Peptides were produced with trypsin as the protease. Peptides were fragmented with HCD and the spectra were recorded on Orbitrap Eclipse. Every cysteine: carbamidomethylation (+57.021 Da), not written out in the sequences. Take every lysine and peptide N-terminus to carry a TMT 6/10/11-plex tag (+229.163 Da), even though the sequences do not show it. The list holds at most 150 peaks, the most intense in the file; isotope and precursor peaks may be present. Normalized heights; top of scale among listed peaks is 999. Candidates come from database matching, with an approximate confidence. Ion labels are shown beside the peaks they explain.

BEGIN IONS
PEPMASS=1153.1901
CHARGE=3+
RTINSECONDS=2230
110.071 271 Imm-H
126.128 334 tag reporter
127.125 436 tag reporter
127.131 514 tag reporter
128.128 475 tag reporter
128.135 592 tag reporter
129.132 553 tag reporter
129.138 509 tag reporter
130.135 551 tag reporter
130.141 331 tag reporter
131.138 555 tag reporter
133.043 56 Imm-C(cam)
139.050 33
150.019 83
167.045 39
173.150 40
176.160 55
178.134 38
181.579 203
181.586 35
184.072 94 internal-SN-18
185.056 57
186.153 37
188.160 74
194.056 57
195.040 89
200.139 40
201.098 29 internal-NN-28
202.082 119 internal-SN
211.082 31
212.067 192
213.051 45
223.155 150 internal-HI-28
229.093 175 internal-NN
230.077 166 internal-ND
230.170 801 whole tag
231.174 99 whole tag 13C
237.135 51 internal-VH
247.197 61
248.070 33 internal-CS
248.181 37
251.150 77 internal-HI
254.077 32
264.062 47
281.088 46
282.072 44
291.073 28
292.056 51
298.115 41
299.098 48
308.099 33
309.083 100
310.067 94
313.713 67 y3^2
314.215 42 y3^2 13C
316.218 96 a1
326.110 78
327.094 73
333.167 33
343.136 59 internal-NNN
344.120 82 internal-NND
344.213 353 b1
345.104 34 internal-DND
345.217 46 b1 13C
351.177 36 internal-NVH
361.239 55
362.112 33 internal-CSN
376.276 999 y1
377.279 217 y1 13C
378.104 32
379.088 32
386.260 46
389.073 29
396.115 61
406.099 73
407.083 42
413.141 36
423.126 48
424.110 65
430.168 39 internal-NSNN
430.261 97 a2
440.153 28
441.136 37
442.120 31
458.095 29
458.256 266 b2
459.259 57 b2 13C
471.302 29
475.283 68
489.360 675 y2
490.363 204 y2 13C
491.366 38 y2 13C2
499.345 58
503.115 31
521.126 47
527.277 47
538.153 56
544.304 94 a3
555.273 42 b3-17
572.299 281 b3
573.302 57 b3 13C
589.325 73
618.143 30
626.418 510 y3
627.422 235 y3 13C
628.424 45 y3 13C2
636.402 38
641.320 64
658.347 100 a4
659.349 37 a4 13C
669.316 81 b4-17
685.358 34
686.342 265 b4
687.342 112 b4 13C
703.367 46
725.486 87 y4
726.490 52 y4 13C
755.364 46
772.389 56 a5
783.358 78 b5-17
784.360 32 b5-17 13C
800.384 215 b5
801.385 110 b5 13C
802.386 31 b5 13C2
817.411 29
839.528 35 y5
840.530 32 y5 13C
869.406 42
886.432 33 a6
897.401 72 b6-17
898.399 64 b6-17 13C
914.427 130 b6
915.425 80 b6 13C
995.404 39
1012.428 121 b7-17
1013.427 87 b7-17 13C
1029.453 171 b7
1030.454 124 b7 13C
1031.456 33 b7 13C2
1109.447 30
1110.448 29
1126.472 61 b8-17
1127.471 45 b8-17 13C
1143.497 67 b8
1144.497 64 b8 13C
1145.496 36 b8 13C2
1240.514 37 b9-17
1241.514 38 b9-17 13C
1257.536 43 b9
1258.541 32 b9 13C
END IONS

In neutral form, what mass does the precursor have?
The neutral mass is 3456.548 Da, from (m/z − 1.00728) × 3.

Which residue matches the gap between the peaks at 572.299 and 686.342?
The match is asparagine (N): gap 114.043, residue mass 114.043.

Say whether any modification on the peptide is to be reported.
No reportable modification.

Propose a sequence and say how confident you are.
#1 NNNNNNDNNNDNDNICSNSNNNVHIK, 99%